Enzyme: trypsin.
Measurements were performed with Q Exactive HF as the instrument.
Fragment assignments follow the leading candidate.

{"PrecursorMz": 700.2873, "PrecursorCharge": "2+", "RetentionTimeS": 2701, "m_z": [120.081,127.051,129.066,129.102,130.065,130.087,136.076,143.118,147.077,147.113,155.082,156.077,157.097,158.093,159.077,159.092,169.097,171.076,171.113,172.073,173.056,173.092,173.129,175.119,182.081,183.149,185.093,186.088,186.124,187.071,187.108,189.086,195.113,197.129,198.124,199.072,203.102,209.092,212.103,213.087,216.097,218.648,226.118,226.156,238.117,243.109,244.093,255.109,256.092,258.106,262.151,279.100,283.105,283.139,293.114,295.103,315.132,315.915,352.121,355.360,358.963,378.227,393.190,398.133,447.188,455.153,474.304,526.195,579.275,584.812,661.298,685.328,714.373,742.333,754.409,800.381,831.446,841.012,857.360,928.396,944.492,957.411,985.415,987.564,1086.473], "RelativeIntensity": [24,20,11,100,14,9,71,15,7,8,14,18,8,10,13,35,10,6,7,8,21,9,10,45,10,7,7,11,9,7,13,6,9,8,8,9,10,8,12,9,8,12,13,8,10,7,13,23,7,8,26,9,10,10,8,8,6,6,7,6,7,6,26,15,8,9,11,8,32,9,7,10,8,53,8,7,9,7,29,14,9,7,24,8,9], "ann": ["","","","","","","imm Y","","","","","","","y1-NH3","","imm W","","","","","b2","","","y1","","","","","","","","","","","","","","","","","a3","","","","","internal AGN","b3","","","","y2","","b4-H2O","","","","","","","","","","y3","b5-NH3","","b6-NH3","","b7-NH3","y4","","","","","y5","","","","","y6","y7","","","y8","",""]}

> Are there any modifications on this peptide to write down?
No, nothing to report.

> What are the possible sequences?
1) GDAGNGADYWMSR (0.99)

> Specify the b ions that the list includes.
b2 and b3.